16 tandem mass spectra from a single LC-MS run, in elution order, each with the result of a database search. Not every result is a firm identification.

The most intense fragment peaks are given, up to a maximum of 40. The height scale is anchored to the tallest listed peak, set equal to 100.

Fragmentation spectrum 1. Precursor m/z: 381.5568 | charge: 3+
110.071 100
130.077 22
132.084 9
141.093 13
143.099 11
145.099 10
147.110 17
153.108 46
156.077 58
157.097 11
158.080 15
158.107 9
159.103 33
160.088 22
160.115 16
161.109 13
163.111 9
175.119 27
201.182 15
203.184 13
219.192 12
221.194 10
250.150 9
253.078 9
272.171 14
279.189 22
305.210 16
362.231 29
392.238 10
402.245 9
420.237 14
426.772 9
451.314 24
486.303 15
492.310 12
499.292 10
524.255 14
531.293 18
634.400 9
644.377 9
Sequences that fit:
  [+304.2054]-GHIENIR	0.65
  something else	0.35
Fragment ions: 175.119 y1, 402.245 y3, 531.293 y4, 644.377 y5, 362.231 b1, 499.292 b2, 250.150 b2++, 110.071 imm. H, 305.210 cleaved tag

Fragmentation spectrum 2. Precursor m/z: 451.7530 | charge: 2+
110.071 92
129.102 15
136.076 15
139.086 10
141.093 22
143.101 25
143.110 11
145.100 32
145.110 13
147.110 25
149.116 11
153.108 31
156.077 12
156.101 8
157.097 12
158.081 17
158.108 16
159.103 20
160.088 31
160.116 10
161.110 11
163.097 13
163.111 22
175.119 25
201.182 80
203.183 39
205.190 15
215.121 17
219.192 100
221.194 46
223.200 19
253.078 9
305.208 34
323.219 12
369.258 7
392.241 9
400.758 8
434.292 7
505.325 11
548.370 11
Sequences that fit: none found

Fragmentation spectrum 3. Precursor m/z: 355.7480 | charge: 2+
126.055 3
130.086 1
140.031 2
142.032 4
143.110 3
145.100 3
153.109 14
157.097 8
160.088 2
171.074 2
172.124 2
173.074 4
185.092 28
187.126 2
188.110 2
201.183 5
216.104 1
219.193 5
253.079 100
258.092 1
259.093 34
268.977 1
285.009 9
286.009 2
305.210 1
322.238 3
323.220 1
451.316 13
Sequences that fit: unidentified

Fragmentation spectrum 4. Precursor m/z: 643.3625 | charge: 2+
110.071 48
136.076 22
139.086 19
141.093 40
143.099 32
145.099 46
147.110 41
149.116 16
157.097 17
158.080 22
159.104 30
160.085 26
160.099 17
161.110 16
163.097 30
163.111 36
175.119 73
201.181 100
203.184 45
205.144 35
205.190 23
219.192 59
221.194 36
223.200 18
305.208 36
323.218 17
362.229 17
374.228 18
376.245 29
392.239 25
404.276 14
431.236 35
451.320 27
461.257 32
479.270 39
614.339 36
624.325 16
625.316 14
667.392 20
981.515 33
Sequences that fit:
  [+304.2054]-AQDIEHIR	0.35
  something else	0.65
Fragment ions: 175.119 y1, 667.392 y5, 376.245 b1, 110.071 imm. H

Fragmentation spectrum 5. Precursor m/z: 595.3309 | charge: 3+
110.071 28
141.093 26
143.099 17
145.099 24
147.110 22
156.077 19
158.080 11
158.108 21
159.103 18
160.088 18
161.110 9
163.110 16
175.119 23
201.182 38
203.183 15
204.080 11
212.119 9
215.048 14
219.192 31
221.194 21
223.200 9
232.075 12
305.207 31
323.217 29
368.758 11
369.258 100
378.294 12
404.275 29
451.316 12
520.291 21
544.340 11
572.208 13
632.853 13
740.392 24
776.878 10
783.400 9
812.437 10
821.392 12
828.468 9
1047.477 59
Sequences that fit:
  [+304.2054]-K[+304.2054]PEGEDLMTR	0.70
  something else	0.30
Fragment ions: 175.119 y1, 520.291 y4, 1047.477 y9, 369.258 b1++, 632.853 b6++

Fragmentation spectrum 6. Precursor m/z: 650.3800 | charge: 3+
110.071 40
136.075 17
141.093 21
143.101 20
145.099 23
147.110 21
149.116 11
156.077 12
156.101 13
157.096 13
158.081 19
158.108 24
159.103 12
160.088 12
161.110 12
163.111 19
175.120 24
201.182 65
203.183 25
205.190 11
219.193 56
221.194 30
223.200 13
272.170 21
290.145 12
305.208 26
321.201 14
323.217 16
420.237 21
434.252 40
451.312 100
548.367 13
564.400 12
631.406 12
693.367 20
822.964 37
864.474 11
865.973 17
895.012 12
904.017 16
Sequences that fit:
  [+304.2054]-DEVARPIQGDIK[+304.2054]	0.35
  something else	0.65
Fragment ions: 451.312 y1, 564.400 y2, 420.237 b1, 693.367 b10++

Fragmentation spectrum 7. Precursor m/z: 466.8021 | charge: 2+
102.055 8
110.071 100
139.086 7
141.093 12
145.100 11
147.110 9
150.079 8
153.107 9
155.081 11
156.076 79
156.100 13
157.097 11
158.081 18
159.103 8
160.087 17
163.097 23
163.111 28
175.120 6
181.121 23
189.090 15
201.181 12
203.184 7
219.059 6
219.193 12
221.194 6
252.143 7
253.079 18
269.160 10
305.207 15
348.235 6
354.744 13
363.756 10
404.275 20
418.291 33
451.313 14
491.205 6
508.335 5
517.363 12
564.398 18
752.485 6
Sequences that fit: no confident match

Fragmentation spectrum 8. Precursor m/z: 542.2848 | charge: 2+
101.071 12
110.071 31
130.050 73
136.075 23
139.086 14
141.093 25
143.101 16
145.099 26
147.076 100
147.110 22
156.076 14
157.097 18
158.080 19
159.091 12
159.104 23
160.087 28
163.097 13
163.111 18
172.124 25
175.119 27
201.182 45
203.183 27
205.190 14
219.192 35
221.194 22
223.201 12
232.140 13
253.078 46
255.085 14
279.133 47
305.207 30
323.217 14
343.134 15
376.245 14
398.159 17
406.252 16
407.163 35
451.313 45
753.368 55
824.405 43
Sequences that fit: unassigned

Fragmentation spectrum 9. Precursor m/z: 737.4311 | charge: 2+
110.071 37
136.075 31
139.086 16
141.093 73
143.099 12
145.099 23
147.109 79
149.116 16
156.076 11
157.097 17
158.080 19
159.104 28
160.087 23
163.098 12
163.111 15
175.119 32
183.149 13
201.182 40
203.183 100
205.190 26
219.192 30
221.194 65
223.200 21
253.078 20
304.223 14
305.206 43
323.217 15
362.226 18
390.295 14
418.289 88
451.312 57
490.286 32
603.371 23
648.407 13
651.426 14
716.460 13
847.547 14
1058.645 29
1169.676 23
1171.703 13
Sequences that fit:
  [+304.2054]-NALLC[+57.0215]FK[+304.2054]	0.40
  something else	0.60
Fragment ions: 451.312 y1, 490.286 b2, 603.371 b3, 716.460 b4

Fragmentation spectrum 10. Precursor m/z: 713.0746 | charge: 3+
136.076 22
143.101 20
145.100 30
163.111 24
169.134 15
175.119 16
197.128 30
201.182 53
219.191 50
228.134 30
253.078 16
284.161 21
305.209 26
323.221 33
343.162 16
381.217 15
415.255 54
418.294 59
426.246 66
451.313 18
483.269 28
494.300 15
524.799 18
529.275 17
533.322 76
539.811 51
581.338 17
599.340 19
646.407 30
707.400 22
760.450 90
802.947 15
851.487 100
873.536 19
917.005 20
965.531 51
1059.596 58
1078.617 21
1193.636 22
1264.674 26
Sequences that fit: no confident match

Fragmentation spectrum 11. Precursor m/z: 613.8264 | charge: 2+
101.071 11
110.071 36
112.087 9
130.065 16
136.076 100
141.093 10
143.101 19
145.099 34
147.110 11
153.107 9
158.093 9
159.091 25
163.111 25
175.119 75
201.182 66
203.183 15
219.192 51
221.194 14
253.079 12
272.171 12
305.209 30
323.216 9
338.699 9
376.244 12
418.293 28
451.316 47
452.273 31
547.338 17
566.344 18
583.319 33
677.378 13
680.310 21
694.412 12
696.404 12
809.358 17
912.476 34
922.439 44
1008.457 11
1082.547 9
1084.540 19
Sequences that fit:
  [+304.2054]-LEFGWDR	0.35
  something else	0.65
Fragment ions: 175.119 y1, 680.310 y5, 809.358 y6, 418.293 b1, 547.338 b2, 694.412 b3, 158.093 y1-NH3, 112.087 imm. R-NH3, 159.091 imm. W

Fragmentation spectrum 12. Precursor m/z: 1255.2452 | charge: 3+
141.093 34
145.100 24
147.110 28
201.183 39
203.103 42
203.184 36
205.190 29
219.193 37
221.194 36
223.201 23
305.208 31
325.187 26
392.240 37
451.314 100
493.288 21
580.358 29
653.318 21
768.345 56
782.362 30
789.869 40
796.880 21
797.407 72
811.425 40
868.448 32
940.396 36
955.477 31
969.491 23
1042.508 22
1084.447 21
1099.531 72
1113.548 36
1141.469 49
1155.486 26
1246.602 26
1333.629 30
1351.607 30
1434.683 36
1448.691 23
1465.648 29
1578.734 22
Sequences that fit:
  [+304.2054]-STC[+57.0215]NGDSGGPLNLNGM[+15.9949]TYGITSFGSSAGC[+57.0215]EK[+304.2054]	0.90
Backbone bonds with an ion: 13 of 30
Residues whose order the peaks leave open: N4-I20, G28-C29
Fragment ions: 451.314 y1, 580.358 y2, 797.407 y4, 868.448 y5, 955.477 y6, 1042.508 y7, 1099.531 y8, 1246.602 y9, 1333.629 y10, 1434.683 y11, 392.240 b1, 493.288 b2, 653.318 b3, 325.187 internal-PLN

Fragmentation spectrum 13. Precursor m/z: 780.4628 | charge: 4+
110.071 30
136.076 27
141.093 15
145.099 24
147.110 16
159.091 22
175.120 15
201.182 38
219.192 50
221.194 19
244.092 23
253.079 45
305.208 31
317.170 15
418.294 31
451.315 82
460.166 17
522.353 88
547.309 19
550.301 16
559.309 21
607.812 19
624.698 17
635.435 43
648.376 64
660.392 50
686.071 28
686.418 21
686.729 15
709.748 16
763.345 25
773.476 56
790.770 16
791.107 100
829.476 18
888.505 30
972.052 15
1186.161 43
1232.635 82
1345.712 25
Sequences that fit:
  [+304.2054]-EK[+304.2054]EK[+304.2054]DDTIALAEDILAK[+304.2054]	0.95
Backbone bonds with an ion: 9 of 16
Species: Penaeus vannamei
Residues whose order the peaks leave open: E1-D6, T7-I8, E12-D13
Fragment ions: 451.315 y1, 522.353 y2, 635.435 y3, 829.476 b6++, 624.698 b8+++, 972.052 b9++, 648.376 b9+++, 686.071 b10+++, 709.748 b11+++, 1186.161 b13++, 791.107 b13+++

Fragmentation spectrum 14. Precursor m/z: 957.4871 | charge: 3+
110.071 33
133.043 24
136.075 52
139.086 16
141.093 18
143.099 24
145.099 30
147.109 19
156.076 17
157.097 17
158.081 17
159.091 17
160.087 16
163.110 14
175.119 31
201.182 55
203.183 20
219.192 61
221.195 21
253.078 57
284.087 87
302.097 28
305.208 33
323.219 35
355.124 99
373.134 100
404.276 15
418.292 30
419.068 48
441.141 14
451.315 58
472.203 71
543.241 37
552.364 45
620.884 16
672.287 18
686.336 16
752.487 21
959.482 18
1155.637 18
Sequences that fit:
  [+42.0106]-GDSAVAEVTGEVVMEQASSTQTVTK[+304.2054]	0.90
Backbone bonds with an ion: 9 of 24
Species: Penaeus vannamei
Residues whose order the peaks leave open: G1-S3, V8-A17, S18-Q21, T22-V23
Fragment ions: 451.315 y1, 552.364 y2, 752.487 y4, 1155.637 y8, 302.097 b3, 373.134 b4, 472.203 b5, 543.241 b6, 672.287 b7, 284.087 b3-H2O, 355.124 b4-H2O

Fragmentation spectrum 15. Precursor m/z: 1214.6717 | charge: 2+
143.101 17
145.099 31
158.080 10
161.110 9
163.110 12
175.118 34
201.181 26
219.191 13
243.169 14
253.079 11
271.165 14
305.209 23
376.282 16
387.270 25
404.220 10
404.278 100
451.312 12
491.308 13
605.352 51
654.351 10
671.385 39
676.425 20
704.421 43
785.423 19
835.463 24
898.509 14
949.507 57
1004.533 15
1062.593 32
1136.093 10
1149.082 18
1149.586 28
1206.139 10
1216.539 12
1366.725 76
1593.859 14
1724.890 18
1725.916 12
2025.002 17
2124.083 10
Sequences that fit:
  [+304.2054]-VSNVMNIPEEILNPGLTAGR	0.90
Backbone bonds with an ion: 12 of 19
Species: Penaeus vannamei
Residues whose order the peaks leave open: P8-I11, P14-L16, T17-G19
Fragment ions: 175.118 y1, 404.220 y4, 671.385 y7, 785.423 y8, 898.509 y9, 1366.725 y13, 1593.859 y15, 1724.890 y16, 404.278 b1, 491.308 b2, 605.352 b3, 704.421 b4, 835.463 b5, 949.507 b6, 1062.593 b7, 654.351 y7-NH3, 376.282 a1, 676.425 a4, 1206.139 p-NH3++, 305.209 cleaved tag

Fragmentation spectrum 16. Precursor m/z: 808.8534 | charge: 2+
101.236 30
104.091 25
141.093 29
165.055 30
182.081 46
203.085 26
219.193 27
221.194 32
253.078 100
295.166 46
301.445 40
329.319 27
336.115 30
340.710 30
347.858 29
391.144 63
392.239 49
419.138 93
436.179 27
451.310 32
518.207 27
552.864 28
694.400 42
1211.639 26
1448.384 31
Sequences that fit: no confident match

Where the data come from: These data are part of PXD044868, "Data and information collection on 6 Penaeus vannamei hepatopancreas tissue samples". Sample organism: Penaeus vannamei. Proteins were cut into peptides with trypsin. Acquisition instrument: Q Exactive HF.